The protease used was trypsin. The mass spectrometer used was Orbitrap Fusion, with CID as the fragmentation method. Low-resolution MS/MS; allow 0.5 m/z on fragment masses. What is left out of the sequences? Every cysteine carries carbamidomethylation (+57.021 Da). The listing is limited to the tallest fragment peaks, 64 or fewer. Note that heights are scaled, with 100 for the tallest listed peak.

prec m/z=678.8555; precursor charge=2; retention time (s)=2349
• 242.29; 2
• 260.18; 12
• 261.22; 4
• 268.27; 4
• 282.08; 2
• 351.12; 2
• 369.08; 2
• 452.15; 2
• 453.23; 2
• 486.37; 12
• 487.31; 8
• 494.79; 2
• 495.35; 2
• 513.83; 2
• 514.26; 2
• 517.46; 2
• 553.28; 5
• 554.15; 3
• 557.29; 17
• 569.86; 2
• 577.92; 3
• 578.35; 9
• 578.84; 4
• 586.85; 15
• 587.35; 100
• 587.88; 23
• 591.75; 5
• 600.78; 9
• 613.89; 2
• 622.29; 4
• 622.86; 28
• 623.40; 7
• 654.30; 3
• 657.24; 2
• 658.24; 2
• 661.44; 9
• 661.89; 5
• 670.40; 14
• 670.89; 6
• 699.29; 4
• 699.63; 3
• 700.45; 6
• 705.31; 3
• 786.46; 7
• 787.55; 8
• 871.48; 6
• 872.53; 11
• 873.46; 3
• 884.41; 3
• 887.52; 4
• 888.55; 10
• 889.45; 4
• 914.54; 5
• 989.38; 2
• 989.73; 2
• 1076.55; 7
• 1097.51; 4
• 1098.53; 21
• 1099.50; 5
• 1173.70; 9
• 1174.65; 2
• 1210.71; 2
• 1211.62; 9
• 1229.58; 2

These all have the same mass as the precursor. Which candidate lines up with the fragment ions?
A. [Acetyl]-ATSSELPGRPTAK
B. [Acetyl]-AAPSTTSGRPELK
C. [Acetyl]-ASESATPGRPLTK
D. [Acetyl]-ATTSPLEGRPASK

B = [Acetyl]-AAPSTTSGRPELK.

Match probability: 0.99
Annotation: 242.29 y2-H2O; 260.18 y2; 282.08 b3; 351.12 b4-H2O; 369.08 b4; 452.15 b5-H2O; 486.37 y4; 494.79 y9²⁺; 553.28 b6-H2O; 586.85 y11²⁺; 658.24 b7; 699.29 y6; 786.46 y7; 871.48 b9; 887.52 y8; 1097.51 b11; 1210.71 b12